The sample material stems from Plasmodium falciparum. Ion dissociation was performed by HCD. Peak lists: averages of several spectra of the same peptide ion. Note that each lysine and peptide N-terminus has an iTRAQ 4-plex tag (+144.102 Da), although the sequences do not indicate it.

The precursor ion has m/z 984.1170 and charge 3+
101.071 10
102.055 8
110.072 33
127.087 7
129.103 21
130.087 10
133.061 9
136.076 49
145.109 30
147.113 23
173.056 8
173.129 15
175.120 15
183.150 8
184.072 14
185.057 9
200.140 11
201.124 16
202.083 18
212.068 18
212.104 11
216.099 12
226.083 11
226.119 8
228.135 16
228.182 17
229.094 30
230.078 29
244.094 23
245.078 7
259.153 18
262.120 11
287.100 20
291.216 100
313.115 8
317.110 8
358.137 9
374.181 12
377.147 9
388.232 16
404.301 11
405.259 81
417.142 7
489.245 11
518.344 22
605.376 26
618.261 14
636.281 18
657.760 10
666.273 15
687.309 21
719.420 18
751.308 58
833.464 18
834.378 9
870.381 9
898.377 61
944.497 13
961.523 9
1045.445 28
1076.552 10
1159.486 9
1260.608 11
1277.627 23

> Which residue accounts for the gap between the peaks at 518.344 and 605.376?
The gap is 87.032, which matches serine (S), residue mass 87.032.

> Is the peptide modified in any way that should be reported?
Yes, as follows: oxidation on M4.

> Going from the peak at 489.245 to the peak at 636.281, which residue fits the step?
For a gap of 147.036, the match is methionine (M) with oxidation, with residue mass 147.035.

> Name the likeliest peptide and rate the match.
NETM(+15.99)DFFNDGAASISNDQNNSINK (prob. 99%)

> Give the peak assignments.
291.216 -> y1, 405.259 -> y2, 518.344 -> y3, 605.376 -> y4, 719.420 -> y5, 833.464 -> y6, 961.523 -> y7, 1076.552 -> y8, 1277.627 -> y10, 259.153 -> b1, 489.245 -> b3, 636.281 -> b4, 751.308 -> b5, 898.377 -> b6, 1045.445 -> b7, 1159.486 -> b8, 388.232 -> y2-NH3, 944.497 -> y7-NH3, 1260.608 -> y10-NH3, 687.309 -> b5-CH4SO, 834.378 -> b6-CH4SO, 870.381 -> a6, 173.056 -> DG internal, 173.129 -> SI-CO internal, 184.072 -> SN-H2O internal, 200.140 -> IN-CO internal, 201.124 -> SI internal, 202.083 -> SN internal, 216.099 -> DQ-CO internal, 228.135 -> IN internal, 229.094 -> NN internal, 230.078 -> ND internal, 244.094 -> DQ internal, 262.120 -> FN internal, 287.100 -> NDG internal, 317.110 -> SND internal, 358.137 -> NDQ internal, 377.147 -> FND internal, 101.071 -> imm Q, 102.055 -> imm E, 145.109 -> whole tag

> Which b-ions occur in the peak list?
b1, b3, b4, b5, b6, b7 and b8.